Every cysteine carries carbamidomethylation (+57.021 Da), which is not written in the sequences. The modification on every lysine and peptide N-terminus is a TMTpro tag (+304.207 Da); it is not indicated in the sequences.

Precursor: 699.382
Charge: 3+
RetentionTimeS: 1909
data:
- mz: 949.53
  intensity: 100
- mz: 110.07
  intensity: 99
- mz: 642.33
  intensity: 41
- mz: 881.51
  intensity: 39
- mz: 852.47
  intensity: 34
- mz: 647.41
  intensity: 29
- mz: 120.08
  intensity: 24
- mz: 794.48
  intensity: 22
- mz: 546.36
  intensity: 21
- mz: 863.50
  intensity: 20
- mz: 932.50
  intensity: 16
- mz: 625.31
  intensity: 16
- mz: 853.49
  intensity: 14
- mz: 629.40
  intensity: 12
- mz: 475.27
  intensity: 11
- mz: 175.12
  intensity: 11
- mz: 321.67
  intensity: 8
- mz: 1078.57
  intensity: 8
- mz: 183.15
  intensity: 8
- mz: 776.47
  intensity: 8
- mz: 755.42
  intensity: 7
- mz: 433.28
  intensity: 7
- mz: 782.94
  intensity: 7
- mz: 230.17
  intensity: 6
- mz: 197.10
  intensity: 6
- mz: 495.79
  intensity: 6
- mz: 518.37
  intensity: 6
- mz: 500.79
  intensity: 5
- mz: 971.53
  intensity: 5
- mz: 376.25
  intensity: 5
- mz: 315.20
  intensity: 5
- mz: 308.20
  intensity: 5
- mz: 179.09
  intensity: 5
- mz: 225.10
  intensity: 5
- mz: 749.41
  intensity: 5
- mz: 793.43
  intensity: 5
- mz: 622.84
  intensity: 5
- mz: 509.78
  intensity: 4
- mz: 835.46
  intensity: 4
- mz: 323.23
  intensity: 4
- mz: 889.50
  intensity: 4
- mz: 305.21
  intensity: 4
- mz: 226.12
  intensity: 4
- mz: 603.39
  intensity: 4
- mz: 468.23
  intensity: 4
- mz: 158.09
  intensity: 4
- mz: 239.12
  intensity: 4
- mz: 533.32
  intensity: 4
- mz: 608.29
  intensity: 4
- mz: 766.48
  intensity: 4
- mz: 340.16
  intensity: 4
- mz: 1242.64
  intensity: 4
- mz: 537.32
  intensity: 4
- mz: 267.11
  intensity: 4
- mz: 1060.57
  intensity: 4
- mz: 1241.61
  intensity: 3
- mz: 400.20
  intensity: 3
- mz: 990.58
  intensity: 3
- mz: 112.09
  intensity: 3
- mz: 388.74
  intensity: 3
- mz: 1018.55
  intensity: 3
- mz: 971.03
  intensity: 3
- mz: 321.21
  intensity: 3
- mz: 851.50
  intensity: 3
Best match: AGLTFSHEPPLPQNQR
Estimated confidence: 0.99
Alternatives: nothing close
PTMs: only the fixed ones; Theoretical neutral mass: 2095.1135 Da; Measured neutral mass: 2095.124 Da; Residues the ladder does not order: P12-Q15
Ions assigned: [(175.12, "y(1) +R"), (642.33, "y(5)"), (321.67, "y(5)^2"), (755.42, "y(6) +L"), (852.47, "y(7) +P"), (949.53, "y(8) +P"), (475.27, "y(8)^2"), (1078.57, "y(9) +E"), (376.25, "b(1) +A"), (433.28, "b(2) +G"), (546.36, "b(3) +L"), (647.41, "b(4) +T"), (794.48, "b(5) +F"), (881.51, "b(6) +S"), (509.78, "b(7)^2 +H"), (622.84, "b(9)^2 +EP"), (158.09, "y(1)-17"), (400.20, "y(3)-17"), (625.31, "y(5)-17"), (932.50, "y(8)-17"), (1060.57, "y(9)-18"), (629.40, "b(4)-18"), (776.47, "b(5)-18"), (863.50, "b(6)-18"), (500.79, "b(7)-18^2"), (518.37, "a(3)"), (766.48, "a(5)"), (197.10, "internal-SH-28"), (225.10, "internal-SH"), (226.12, "internal-PQ"), (239.12, "internal-HE-28"), (267.11, "internal-HE"), (308.20, "internal-PPL"), (340.16, "internal-PQN"), (110.07, "imm. H"), (112.09, "imm. R-17"), (120.08, "imm. F"), (305.21, "intact tag")]

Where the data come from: Material from Mus musculus was analysed. Recorded for this sample: material: medial prefrontal cortex. Digest: trypsin. Data were collected on Orbitrap Fusion Lumos.